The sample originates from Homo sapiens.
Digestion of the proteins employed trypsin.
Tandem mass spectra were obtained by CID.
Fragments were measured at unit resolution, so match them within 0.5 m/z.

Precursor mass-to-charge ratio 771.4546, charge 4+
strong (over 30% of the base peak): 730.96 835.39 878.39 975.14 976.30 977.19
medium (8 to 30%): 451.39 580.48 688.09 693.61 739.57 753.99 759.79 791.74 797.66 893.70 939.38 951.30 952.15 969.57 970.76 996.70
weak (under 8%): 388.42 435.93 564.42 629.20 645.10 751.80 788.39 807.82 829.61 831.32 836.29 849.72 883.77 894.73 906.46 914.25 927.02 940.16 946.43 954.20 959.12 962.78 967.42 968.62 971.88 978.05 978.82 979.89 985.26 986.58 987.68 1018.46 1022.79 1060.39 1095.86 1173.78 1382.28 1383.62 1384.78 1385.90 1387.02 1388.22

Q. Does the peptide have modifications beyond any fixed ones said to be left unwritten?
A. Yes, list a TMTpro tag on the N-terminus, a TMTpro tag on K1, a TMTpro tag on K8 and a TMTpro tag on K15.

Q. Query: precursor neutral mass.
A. Multiplying (m/z − 1.00728) by 4 gives a neutral mass of 3081.789 Da.

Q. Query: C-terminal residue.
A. K, lysine.

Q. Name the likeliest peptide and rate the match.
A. [+304.2071]-K[+304.2071]LNYEENK[+304.2071]EESLLEK[+304.2071]
Est. probability: 99%

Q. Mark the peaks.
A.
451.39 y1
580.48 y2
893.70 y5
1022.79 y6
849.72 y9++
914.25 y10++
1060.39 y12++
1173.78 y14++
564.42 b4++
1385.90 b6
688.09 b9+++
1095.86 b10++
730.96 b10+++
797.66 b12+++
835.39 b13+++
878.39 b14+++
969.57 y11-H2O++
693.61 y3 or b6++
894.73 y5 M+1
1387.02 b6 M+1

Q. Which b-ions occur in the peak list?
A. b4, b6, b9, b10, b12, b13 and b14.

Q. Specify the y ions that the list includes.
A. y1, y2, y5, y6, y9, y10, y12 and y14.